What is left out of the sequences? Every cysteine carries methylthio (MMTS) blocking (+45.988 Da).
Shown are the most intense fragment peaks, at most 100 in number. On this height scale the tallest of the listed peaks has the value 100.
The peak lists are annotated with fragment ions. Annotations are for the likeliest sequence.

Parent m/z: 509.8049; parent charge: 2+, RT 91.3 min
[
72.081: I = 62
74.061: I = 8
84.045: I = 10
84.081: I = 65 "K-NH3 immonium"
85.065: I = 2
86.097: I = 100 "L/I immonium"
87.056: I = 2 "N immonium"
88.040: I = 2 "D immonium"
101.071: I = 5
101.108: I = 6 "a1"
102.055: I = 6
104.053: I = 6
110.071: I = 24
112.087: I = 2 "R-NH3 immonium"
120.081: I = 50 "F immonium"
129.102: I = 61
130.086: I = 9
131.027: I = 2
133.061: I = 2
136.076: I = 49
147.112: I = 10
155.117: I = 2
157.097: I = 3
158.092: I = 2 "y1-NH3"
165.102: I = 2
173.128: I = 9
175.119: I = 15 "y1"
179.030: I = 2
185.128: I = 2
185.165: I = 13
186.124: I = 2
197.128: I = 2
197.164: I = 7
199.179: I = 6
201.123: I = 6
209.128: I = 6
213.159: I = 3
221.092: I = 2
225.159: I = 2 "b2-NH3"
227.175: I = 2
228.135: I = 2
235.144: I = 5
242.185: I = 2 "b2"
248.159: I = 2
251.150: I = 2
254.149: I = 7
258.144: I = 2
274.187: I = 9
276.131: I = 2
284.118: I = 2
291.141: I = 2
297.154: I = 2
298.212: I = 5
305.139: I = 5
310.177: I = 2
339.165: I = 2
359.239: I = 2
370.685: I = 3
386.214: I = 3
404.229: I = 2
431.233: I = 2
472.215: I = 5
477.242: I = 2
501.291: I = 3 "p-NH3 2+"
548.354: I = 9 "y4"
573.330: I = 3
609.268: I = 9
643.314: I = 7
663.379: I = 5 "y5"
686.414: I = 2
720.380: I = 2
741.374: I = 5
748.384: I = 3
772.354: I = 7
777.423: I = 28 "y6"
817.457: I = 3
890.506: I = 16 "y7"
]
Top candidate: KLNDLIFR [almost certain, 99%]
Modified residues: none; Formula: C47H79N13O12; Backbone bonds with an ion: 5 of 7; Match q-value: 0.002; Protein: Nucleoporin NUP133 (NUP133, P36161); Protein positions: 856-863; Protein's organism: Saccharomyces cerevisiae; Measured neutral mass: 1017.595 Da; Order not shown by the fragments: L5-F7

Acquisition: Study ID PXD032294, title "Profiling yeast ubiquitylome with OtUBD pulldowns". organism=Saccharomyces cerevisiae. Recorded for this sample: material: whole cell lysate, affinity pulldown eluate; medium: YPD; time: mid-exponential phase. Proteins were subjected to digestion with trypsin. MS used: Q Exactive.